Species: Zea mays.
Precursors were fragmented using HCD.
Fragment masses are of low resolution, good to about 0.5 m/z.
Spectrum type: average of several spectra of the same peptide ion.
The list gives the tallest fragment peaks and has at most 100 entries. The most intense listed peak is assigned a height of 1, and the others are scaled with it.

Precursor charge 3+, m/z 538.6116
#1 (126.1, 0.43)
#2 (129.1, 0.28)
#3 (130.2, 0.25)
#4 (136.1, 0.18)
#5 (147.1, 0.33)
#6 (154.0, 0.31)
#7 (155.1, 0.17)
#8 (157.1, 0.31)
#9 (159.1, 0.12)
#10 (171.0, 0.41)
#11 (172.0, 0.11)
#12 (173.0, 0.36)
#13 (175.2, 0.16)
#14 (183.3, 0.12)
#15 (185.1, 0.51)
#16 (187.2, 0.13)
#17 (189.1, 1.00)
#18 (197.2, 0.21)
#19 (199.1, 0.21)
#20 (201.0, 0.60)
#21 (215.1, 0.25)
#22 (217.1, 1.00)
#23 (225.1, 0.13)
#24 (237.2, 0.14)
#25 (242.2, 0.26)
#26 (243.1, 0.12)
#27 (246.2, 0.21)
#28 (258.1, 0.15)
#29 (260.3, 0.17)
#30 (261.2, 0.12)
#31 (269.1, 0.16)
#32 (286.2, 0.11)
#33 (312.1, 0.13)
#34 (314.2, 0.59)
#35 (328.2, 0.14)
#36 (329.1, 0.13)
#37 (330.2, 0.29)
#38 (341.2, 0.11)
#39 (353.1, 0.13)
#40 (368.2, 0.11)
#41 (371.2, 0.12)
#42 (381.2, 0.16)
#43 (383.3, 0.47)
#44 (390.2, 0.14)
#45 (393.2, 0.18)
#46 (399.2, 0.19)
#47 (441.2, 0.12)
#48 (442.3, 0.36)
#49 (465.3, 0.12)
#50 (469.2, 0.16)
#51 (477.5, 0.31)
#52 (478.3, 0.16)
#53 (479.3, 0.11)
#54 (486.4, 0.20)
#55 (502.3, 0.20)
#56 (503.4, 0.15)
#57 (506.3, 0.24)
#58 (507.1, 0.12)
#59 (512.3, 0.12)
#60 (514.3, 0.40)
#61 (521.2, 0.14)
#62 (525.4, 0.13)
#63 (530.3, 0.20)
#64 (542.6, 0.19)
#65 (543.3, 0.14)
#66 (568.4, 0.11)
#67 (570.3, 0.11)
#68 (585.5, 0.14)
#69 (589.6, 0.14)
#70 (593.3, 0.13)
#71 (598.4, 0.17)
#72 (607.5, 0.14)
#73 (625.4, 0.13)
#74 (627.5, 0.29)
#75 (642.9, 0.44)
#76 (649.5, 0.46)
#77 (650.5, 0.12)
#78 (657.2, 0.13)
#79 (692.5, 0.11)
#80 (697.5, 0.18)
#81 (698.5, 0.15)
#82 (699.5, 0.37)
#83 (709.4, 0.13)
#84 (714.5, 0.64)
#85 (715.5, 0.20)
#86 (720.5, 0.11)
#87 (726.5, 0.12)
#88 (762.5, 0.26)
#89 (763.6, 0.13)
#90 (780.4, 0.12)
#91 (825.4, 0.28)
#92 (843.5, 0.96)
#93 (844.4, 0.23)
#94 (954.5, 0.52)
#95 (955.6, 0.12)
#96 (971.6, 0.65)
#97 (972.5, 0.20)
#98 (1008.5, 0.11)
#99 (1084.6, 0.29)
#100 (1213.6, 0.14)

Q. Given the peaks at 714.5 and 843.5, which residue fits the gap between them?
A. The gap is 129.0, which matches glutamate (E), residue mass 129.0.

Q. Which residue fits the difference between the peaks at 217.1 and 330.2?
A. The spacing of 113.1 matches leucine or isoleucine (L/I), whose residue mass is 113.1.

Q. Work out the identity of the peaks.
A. 147.1 y1 +K; 246.2 y2 +V; 383.3 y3 +H; 514.3 y4 +M; 627.5 y5 +L; 314.2 y5(2+); 714.5 y6 +S; 843.5 y7 +E; 971.6 y8 +Q; 486.4 y8(2+); 1084.6 y9 +I; 543.3 y9(2+); 1213.6 y10 +E; 642.9 y11(2+) +A; 699.5 y12(2+) +I; 217.1 b2 +SE; 330.2 b3 +I; 530.3 b5 +AE; 129.1 y1-H2O; 199.1 b2-H2O; 312.1 b3-H2O; 189.1 a2; 607.5 y10(2+) or b11-H2O(2+); 715.5 y6 M+1; 844.4 y7 M+1; 972.5 y8 M+1

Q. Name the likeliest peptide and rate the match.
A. SEIAEIQESLMHVK
Probability: 0.99

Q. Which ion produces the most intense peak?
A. What appears at m/z 217.1 is b2, namely the first 2 residues (SE), charge 1+.

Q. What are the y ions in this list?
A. y1, y2, y3, y4, y5, y6, y7, y8, y9, y10, y11 and y12.